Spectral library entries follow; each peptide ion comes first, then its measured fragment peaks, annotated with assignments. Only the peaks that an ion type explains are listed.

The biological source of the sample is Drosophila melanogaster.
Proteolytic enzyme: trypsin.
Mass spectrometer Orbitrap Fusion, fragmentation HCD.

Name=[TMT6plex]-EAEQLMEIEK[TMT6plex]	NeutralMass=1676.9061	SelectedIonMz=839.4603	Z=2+
| mz | Relative | label |
| :-: | :-: | :-: |
| 230.17 | 100 | cleaved tag |
| 329.14 | 4 | int AEQ |
| 331.22 | 20 | a1 |
| 359.21 | 35 | b1 |
| 376.27 | 44 | y1 |
| 402.25 | 8 | a2 |
| 430.25 | 20 | b2 |
| 505.32 | 29 | y2 |
| 531.30 | 11 | a3 |
| 559.29 | 39 | b3 |
| 618.40 | 26 | y3 |
| 659.35 | 15 | a4 |
| 687.35 | 53 | b4 |
| 729.43 | 4 | y4-H2O |
| 747.44 | 18 | y4 |
| 772.44 | 10 | a5 |
| 800.43 | 43 | b5 |
| 830.45 | 7 | p-H2O++ |
| 830.95 | 8 | p-NH3++ |
| 878.48 | 28 | y5 |
| 903.48 | 3 | a6 |
| 931.47 | 28 | b6 |
| 991.57 | 15 | y6 |
| 1032.52 | 6 | a7 |
| 1060.52 | 43 | b7 |
| 1102.60 | 4 | y7-NH3 |
| 1119.62 | 8 | y7 |
| 1145.61 | 3 | a8 |
| 1173.60 | 14 | b8 |
| 1248.67 | 5 | y8 |
| 1302.64 | 10 | b9 |
| 1319.71 | 9 | y9 |
ID confidence: very strong, 99%

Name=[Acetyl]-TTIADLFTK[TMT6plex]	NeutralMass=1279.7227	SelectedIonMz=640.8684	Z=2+
| mz | Relative | label |
| :-: | :-: | :-: |
| 120.08 | 8 | imm F |
| 157.13 | 3 | int IA-CO |
| 185.13 | 3 | int IA |
| 187.07 | 2 | int AD |
| 187.14 | 21 | int TI-CO |
| 197.13 | 2 | int TI-H2O |
| 201.12 | 2 | int DL-CO |
| 215.14 | 13 | int TI |
| 227.10 | 69 | b2-H2O |
| 229.12 | 2 | int DL |
| 230.17 | 32 | cleaved tag |
| 245.11 | 13 | b2 |
| 249.12 | 2 | int FT |
| 268.16 | 2 | int TIA-H2O |
| 286.18 | 4 | int TIA |
| 300.15 | 20 | int IAD |
| 330.20 | 22 | a3 |
| 340.19 | 43 | b3-H2O |
| 358.20 | 55 | b3 |
| 359.25 | 2 | y1-NH3 |
| 376.27 | 65 | y1 |
| 401.20 | 16 | int TIAD |
| 429.23 | 23 | b4 |
| 459.31 | 4 | y2-H2O |
| 477.32 | 98 | y2 |
| 526.25 | 4 | b5-H2O |
| 544.26 | 7 | b5 |
| 606.38 | 8 | y3-H2O |
| 624.39 | 100 | y3 |
| 719.46 | 5 | y4-H2O |
| 737.47 | 36 | y4 |
| 834.49 | 5 | y5-H2O |
| 852.50 | 41 | y5 |
| 905.53 | 5 | y6-H2O |
| 923.54 | 37 | y6 |
| 1036.62 | 2 | y7 |
ID confidence: very strong, 99%

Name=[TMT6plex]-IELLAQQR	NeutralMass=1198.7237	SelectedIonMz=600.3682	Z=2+
| mz | Relative | label |
| :-: | :-: | :-: |
| 158.09 | 9 | y1-NH3 |
| 175.12 | 30 | y1 |
| 230.17 | 100 | cleaved tag |
| 286.15 | 8 | y2-NH3 |
| 315.26 | 16 | a1 |
| 343.25 | 24 | b1 |
| 431.24 | 4 | y3 |
| 444.30 | 5 | a2 |
| 472.30 | 26 | b2 |
| 502.27 | 8 | y4 |
| 585.38 | 33 | b3 |
| 591.36 | 4 | p-H2O++ |
| 615.35 | 7 | y5 |
| 698.46 | 36 | b4 |
| 728.44 | 16 | y6 |
| 769.50 | 25 | b5 |
| 857.48 | 25 | y7 |
| 897.56 | 11 | b6 |
ID confidence: very strong, 99%

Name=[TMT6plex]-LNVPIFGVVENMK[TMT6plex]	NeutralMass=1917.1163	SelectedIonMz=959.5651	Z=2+
| mz | Relative | label |
| :-: | :-: | :-: |
| 120.08 | 5 | imm F |
| 169.13 | 2 | int VP-CO |
| 183.15 | 6 | int PI-CO |
| 197.13 | 2 | int VP |
| 211.14 | 4 | int PI |
| 229.12 | 3 | int VE |
| 230.17 | 69 | cleaved tag |
| 304.17 | 2 | int FGV |
| 315.26 | 16 | a1 |
| 343.25 | 28 | b1 |
| 358.21 | 2 | int PIF |
| 376.28 | 29 | y1 |
| 415.23 | 7 | int PIFG |
| 429.30 | 11 | a2 |
| 457.30 | 100 | b2 |
| 507.32 | 13 | y2 |
| 514.30 | 7 | int PIFGV |
| 528.37 | 52 | a3 |
| 556.37 | 48 | b3 |
| 613.37 | 3 | int PIFGVV |
| 621.36 | 18 | y3 |
| 653.42 | 3 | b4 |
| 738.51 | 3 | a5 |
| 750.40 | 17 | y4 |
| 766.50 | 9 | b5 |
| 849.47 | 14 | y5 |
| 885.58 | 2 | a6 |
| 913.57 | 6 | b6 |
| 948.54 | 4 | y6 |
| 970.59 | 7 | b7 |
| 1005.56 | 12 | y7 |
| 1069.66 | 5 | b8 |
| 1152.63 | 12 | y8 |
| 1168.72 | 2 | b9 |
| 1169.73 | 2 | b9 isotope |
| 1265.71 | 2 | y9 |
| 1266.71 | 3 | y9 isotope |
| 1345.75 | 3 | y10-NH3 |
| 1362.76 | 21 | y10 |
| 1363.77 | 30 | y10 isotope |
ID confidence: very strong, 99%

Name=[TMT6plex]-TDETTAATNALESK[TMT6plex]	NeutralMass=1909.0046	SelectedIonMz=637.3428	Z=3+
| mz | Relative | label |
| :-: | :-: | :-: |
| 173.09 | 6 | int TA |
| 216.10 | 12 | int TN |
| 230.17 | 66 | cleaved tag |
| 269.12 | 6 | int ATN-H2O |
| 287.13 | 12 | int ATN |
| 303.22 | 10 | a1 |
| 331.22 | 26 | b1 |
| 376.27 | 68 | y1 |
| 446.24 | 18 | b2 |
| 463.31 | 99 | y2 |
| 574.34 | 19 | y3-H2O |
| 575.29 | 20 | b3 |
| 592.35 | 100 | y3 |
| 658.32 | 11 | b4-H2O |
| 676.33 | 25 | b4 |
| 705.43 | 83 | y4 |
| 749.39 | 6 | a5 |
| 759.37 | 42 | b5-H2O |
| 776.47 | 16 | y5 |
| 777.38 | 48 | b5 |
| 820.42 | 8 | a6 |
| 830.41 | 12 | b6-H2O |
| 848.42 | 53 | b6 |
| 890.51 | 7 | y6 |
| 919.46 | 34 | b7 |
| 1002.49 | 13 | b8-H2O |
| 1020.50 | 7 | b8 |
| 1134.54 | 7 | b9 |
ID confidence: very strong, 99%

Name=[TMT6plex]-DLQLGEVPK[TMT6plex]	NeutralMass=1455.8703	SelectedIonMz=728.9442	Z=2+
| mz | Relative | label |
| :-: | :-: | :-: |
| 143.12 | 2 | int LG-CO |
| 171.11 | 1 | int LG |
| 187.07 | 2 | int GE |
| 197.13 | 2 | int VP |
| 230.17 | 44 | cleaved tag |
| 242.15 | 2 | int LQ |
| 300.16 | 1 | int LGE |
| 345.20 | 31 | b1 |
| 376.28 | 22 | y1 |
| 430.29 | 9 | a2 |
| 458.28 | 17 | b2 |
| 473.33 | 100 | y2 |
| 558.35 | 8 | a3 |
| 572.40 | 10 | y3 |
| 586.34 | 35 | b3 |
| 671.43 | 5 | a4 |
| 699.42 | 12 | b4 |
| 719.94 | 2 | p-H2O++ |
| 720.43 | 3 | p-NH3++ |
| 756.45 | 11 | b5 |
| 758.46 | 17 | y5 |
| 857.49 | 11 | a6 |
| 868.46 | 2 | b6-NH3 |
| 871.55 | 8 | y6 |
| 885.49 | 43 | b6 |
| 956.56 | 5 | a7 |
| 982.58 | 2 | y7-NH3 |
| 984.56 | 21 | b7 |
| 999.60 | 3 | y7 |
| 1112.69 | 3 | y8 |
ID confidence: very strong, 99%